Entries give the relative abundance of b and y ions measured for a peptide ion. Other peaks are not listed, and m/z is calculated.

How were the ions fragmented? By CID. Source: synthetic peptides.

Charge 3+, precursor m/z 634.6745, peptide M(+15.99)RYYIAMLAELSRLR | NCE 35
{234.107, 1} b3++; {266.172, 2} y4++; {288.203, 10} y2+; {304.144, 2} b2+; {322.714, 26} y5++; {372.181, 1} b5++; {387.235, 4} y6++; {407.699, 5} b6++; {422.754, 7} y7++; {444.304, 3} y3+
{467.207, 4} b3+; {473.220, 12} b7++; {479.296, 9} y8++; {529.762, 10} b8++; {531.336, 12} y4+; {544.816, 21} y9++; {565.280, 20} b9++; {580.334, 10} y10++; {630.270, 1} b4+; {636.876, 6} y11++
{644.420, 8} y5+; {686.344, 3} b11++; {718.408, 35} y12++; {743.354, 8} b5+; {773.463, 9} y6+; {799.940, 100} y13++; {807.910, 42} b13++; {814.392, 20} b6+; {844.500, 11} y7+; {864.452, 65} b14++
{945.432, 25} b7+; {957.584, 3} y8+; {1058.516, 5} b8+; {1088.625, 1} y9+; {1129.553, 3} b9+; {1159.662, 1} y10+; {1258.596, 6} b10+; {1272.746, 1} y11+; {1371.680, 1} b11+; {1458.712, 1} b12+

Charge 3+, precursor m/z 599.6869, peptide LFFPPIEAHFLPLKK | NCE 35
{194.650, 1} y3++; {243.176, 1} y4++; {261.160, 13} b2+; {373.252, 1} y6++; {388.292, 1} y3+; {408.228, 5} b3+; {477.300, 1} y8++; {485.345, 1} y4+; {505.281, 1} b4+; {526.782, 1} b9++
{646.890, 3} y11++; {656.858, 1} b11++; {695.416, 52} y12++; {705.384, 1} b12++; {715.418, 1} b6+; {745.497, 1} y6+; {761.926, 1} b13++; {768.951, 100} y13++; {825.974, 1} b14++; {842.485, 5} y14++
{844.460, 1} b7+; {882.556, 1} y7+; {915.497, 1} b8+; {953.593, 1} y8+; {1052.556, 1} b9+; {1195.720, 1} y10+; {1199.625, 1} b10+; {1292.772, 1} y11+; {1312.709, 1} b11+

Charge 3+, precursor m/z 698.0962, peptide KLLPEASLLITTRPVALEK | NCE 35
{242.186, 1} b2+; {276.155, 1} y2+; {280.176, 1} y5++; {291.186, 1} b5++; {355.270, 5} b3+; {370.221, 1} b7++; {389.239, 1} y3+; {406.753, 1} y7++; {452.323, 1} b4+; {457.277, 1} y8++
{460.277, 1} y4+; {483.305, 1} b9++; {539.847, 2} b10++; {559.345, 1} y5+; {564.343, 1} y10++; {581.366, 2} b5+; {590.371, 2} b11++; {652.403, 3} b6+; {656.398, 4} y6+; {677.427, 6} y12++
{720.943, 2} y13++; {739.435, 1} b7+; {756.461, 4} y14++; {767.472, 2} b14++; {812.499, 2} y7+; {817.006, 2} b15++; {820.983, 3} y15++; {852.519, 5} b8+; {852.525, 5} b16++; {869.509, 100} y16++
{909.067, 7} b17++; {913.547, 2} y8+; {926.051, 42} y17++; {965.603, 3} b9+; {973.588, 10} b18++; {1014.594, 3} y9+; {1078.687, 1} b10+; {1127.678, 2} y10+; {1179.735, 1} b11+; {1240.762, 1} y11+
{1436.884, 1} b13+; {1440.878, 1} y13+; {1640.958, 1} y15+; {1738.011, 1} y16+